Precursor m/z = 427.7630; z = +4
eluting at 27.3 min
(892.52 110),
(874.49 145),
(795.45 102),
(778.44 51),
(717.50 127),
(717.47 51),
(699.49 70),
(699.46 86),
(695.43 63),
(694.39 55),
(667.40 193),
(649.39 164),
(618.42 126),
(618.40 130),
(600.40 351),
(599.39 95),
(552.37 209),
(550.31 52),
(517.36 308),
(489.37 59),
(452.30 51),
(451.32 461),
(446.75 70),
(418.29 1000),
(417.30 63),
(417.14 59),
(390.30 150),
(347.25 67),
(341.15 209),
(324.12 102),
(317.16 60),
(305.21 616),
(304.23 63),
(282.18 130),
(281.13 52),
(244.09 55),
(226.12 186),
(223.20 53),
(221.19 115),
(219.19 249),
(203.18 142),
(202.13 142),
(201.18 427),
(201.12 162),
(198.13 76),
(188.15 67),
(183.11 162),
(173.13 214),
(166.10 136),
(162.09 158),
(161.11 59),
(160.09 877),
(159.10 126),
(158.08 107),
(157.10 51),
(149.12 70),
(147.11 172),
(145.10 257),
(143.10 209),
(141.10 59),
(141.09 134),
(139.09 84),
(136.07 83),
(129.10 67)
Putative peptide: (itraq8)-IVTVVPQDTK(itraq8)
Assignment confidence: almost certain
Chemical formula: C63[13C]14H134N18[15N]2O22; Monoisotopic mass: 1707.0392 Da; Explained intensity: 39%; Bond coverage: 8 of 9; Protein's organism: Mus musculus; Precursor neutral mass: 1707.023 Da; Residues the ladder does not order: T3-V4
Peak labels: 305.21: tag ion; 341.15: internal PQD; 390.30: a1; 418.29: b1; 446.75: y5^2+; 451.32: y1; 489.37: a2; 517.36: b2; 552.37: y2; 600.40: b3-H2O; 649.39: y3-H2O; 667.40: y3; 717.47: b4; 795.45: y4; 874.49: y5-H2O

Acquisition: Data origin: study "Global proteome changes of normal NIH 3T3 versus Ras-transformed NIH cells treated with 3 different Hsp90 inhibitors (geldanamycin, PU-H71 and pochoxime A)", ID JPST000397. The sample was obtained from Mus musculus. Proteins were proteolysed with trypsin. The instrument used was TripleTOF 5600.